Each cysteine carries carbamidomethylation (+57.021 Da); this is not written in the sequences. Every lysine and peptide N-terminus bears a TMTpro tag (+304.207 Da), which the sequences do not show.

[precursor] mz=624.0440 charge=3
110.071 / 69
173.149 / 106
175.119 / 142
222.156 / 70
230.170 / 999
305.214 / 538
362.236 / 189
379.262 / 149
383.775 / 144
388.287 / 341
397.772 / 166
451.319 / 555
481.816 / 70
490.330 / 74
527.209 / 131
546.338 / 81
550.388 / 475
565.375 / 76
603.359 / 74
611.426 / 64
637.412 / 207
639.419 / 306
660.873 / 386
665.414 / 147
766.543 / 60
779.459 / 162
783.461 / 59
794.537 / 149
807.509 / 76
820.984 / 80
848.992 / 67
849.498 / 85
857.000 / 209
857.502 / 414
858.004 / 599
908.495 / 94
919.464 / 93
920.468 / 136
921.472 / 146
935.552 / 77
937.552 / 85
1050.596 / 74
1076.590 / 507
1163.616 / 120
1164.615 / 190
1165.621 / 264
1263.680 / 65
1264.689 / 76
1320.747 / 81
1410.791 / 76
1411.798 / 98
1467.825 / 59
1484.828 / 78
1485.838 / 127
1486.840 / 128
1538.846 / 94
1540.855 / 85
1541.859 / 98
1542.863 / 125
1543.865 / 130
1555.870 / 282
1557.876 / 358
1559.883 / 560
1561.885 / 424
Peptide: GKPAENDVK (99%)
Modifications: only the fixed ones; Precursor mass error: -2.1 ppm; Share of listed intensity explained: 32%; Backbone bonds with an ion: 7 of 8; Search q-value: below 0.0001; From protein: Ubiquitin-like domain-containing CTD phosphatase 1 (UBLCP1, Q8WVY7); Residues: 52-60; Observed mass: 1869.110 Da
Explained peaks: tag ion 305.214, b1 362.236, b2²⁺ 397.772, y1 451.319, b4²⁺ 481.816, PAEND internal 527.209, b5²⁺ 546.338, y2 550.388, b6²⁺ 603.359, b7²⁺ 660.873, y3 665.414, a2 766.543, y4 779.459, b2 794.537, y5 908.495, y7 1076.590, b7 1320.747

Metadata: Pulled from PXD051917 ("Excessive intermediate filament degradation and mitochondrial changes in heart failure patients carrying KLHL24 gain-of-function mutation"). The sample was obtained from Homo sapiens. Proteins were subjected to digestion with trypsin. Instrument: Orbitrap Exploris 480, HCD.